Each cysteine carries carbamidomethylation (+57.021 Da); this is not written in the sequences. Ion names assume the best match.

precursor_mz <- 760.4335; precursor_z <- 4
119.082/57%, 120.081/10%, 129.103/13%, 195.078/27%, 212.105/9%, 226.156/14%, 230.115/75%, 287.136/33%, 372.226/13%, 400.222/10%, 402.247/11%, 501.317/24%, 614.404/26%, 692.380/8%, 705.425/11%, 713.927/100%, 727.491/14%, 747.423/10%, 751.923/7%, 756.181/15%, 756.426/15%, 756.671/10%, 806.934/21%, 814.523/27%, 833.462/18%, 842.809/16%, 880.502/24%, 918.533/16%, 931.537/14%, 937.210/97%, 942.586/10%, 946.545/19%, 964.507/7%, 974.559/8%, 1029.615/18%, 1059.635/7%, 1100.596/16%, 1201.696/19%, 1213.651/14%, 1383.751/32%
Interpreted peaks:
713.927: y13 2+
937.210: y25 3+
230.115: b2
287.136: b3
814.523: y7
614.404: y5
880.502: y23 3+
501.317: y4
806.934: b14 2+
1201.696: y11
1029.615: y9
842.809: y22 3+
756.181: precursor-NH3 4+
756.426: precursor-NH3 4+ M+1
226.156: PK internal
727.491: y6
372.226: a4
402.247: y3
705.425: y13-NH3 2+
400.222: b4
756.671: precursor-NH3 4+ M+2
942.586: y8
212.105: b2-H2O
Leading candidate: TQGLLSEILRKEEDPKTASQSLLVNLR
Match probability: 0.99
Monoisotopic mass: 3037.6772 Da
Matched intensity: 68%
Source protein: DNA-binding protein SATB1 (SATB1, Q01826)
Stretches of unproven order: T1-Q2, S6-D14, P15-K16, T17-A18, N25-R27

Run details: Sample: Homo sapiens. Experimental condition: extract: whole proteome; method: triplex SILAC (light/medium/heavy), basic reversed-phase fractionation, Q Exactive; silac mix: light DMSO, medium lenalidomide 1 uM, heavy lenalidomide 10 uM; fraction: 23. Enzymatic digestion was performed using trypsin. Peptides were fragmented with HCD.